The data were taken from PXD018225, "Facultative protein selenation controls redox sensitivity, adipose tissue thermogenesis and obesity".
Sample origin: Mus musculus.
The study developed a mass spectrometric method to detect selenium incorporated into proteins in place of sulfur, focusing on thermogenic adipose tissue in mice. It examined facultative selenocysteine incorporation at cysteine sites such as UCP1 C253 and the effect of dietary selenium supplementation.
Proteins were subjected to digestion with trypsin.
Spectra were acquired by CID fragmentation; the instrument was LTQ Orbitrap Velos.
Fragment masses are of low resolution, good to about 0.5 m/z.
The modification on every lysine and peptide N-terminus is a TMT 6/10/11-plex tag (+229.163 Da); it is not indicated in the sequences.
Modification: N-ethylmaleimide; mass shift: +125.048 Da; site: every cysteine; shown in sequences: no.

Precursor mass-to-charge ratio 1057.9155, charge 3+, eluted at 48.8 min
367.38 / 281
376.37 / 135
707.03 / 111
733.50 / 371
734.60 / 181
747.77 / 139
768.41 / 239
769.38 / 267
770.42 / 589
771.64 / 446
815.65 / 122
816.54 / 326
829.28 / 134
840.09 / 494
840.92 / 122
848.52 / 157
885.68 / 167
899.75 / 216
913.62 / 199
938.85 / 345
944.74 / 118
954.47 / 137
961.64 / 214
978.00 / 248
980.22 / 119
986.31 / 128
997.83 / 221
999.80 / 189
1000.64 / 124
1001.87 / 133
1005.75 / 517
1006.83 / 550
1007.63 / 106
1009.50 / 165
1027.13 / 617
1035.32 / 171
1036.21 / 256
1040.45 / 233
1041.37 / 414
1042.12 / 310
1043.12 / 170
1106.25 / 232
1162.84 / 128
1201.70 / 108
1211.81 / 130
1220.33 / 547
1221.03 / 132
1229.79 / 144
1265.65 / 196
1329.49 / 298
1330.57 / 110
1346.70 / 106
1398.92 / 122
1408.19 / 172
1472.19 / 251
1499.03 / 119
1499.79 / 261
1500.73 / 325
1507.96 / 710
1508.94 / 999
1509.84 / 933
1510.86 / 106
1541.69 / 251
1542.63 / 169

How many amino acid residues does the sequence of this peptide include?
17 amino acid residues.

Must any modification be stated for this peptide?
No modifications to list.

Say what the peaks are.
376.37 is y1 +K | 733.50 is y2 +K | 367.38 is y2^2 | 848.52 is y3 +D | 961.64 is y4 +L | 1346.70 is y7 +QQE | 747.77 is y8^2 +F | 954.47 is y11^2 +FEH | 938.85 is y16^3 | 1265.65 is b6 | 707.03 is b7^2 +F | 1541.69 is b8 +E | 840.09 is b9^2 +H | 913.62 is b10^2 +F | 1041.37 is b12^2 +QQ | 1106.25 is b13^2 +E | 1162.84 is b14^2 +L | 1220.33 is b15^2 +D | 1398.92 is b16^2 +K | 1201.70 is y6-NH3 | 734.60 is y2 isotope | 1542.63 is b8 isotope

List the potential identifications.
EKYQEEFEHFQQELDKK, confident, 99%

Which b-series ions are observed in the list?
b6, b7, b8, b9, b10, b12, b13, b14, b15 and b16.

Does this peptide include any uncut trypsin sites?
Missed cleavage count: 2; located after K2 and K16.

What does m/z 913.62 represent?
m/z 913.62 is identified as b10^2, representing the first 10 residues (EKYQEEFEHF), charge 2+.

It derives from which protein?
Protein ERGIC-53 (Lman1, Q9D0F3), residues 295 to 311.